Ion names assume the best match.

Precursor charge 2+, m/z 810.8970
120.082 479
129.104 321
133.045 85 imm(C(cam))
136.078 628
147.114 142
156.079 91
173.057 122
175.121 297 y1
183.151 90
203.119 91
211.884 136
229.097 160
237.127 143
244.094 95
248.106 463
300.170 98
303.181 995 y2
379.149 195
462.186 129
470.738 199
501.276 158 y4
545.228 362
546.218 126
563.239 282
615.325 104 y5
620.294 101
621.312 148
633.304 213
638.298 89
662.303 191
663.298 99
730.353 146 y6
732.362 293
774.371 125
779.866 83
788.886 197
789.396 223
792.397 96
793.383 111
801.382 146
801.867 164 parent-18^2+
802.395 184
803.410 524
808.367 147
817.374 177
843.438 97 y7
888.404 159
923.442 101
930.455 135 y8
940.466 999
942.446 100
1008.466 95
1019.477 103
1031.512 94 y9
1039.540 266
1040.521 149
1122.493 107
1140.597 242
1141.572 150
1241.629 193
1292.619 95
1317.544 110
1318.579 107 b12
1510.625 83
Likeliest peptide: TTLC[+57.0215]NTSLDNPTQR (confidence 99%)
Formula: C64H109N21O26S
Intensity explained: 19%
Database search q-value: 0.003
Measured neutral mass: 1619.779 Da

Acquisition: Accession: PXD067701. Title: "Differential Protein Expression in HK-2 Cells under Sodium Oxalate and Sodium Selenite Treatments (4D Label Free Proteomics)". Biological source: Homo sapiens. Digested with trypsin. Fragmentation: HCD; instrument: Q Exactive.